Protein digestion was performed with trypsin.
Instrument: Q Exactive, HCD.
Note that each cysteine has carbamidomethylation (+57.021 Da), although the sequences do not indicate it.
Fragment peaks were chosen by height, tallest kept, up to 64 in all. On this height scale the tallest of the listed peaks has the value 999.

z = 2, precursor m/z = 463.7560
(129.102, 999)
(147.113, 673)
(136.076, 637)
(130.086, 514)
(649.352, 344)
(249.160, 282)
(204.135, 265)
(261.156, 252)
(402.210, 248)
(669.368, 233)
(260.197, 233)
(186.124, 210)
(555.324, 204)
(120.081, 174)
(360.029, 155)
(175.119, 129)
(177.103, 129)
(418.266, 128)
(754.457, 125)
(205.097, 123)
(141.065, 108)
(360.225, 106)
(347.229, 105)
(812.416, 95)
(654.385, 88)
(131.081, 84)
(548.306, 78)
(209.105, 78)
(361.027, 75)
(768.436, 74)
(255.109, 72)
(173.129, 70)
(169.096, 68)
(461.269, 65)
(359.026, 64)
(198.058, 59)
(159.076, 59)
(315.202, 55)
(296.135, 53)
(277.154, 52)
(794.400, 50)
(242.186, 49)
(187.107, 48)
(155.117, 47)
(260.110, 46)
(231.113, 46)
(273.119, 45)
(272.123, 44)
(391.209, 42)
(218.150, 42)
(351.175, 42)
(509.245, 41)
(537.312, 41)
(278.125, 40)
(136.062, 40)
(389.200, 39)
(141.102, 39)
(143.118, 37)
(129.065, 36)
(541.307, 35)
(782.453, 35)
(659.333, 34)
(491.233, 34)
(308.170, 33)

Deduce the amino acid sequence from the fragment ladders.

Precursor neutral mass is 925.497 Da (m/z 463.7560, charge state 2+).

Take water plus a proton (19.018) as the start and read the y series from the C-terminus:
y1 147.113: +128.095 = K
y2 260.197: +113.084 = L/I
y3 347.229: +87.032 = S
y4 418.266: +71.037 = A
y5 555.324: +137.058 = H
y7 768.436: +213.112 = a gap consistent with G + R, or N + V
Step from the final y ion to the whole peptide (MH+): 158.07 = a gap consistent with A + S, or G + T

The b series goes from the N-terminus, and its starting value is a proton (1.007):
b2 159.076: +158.069 = a gap consistent with A + S, or G + T
b3 273.119: +114.043 = N
b5 509.245: +236.126 = a gap consistent with H + V

b 273.119 plus y 555.324 differs from the neutral mass plus two protons by 99.07 = V

What the steps support is (158.069 Da)NVHASLK; they leave the rest open. L stands for leucine or isoleucine, which have the same mass.

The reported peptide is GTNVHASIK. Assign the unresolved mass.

158.069 Da is GT, whose residues add up to 158.069.
The whole peptide comes to 925.498 Da, against 925.497 measured.

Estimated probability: 99%
Peak labels: 129.102 is y1-H2O, 130.086 is y1-NH3, 131.081 is a2, 141.065 is b2-H2O, 147.113 is y1, 159.076 is b2, 242.186 is y2-H2O, 255.109 is b3-H2O, 260.197 is y2, 273.119 is b3, 278.125 is int(HAS-H2O), 296.135 is int(HAS), 308.170 is int(VHA), 347.229 is y3, 351.175 is int(NVH), 418.266 is y4, 491.233 is b5-H2O, 509.245 is b5, 537.312 is y5-H2O, 555.324 is y5, 768.436 is y7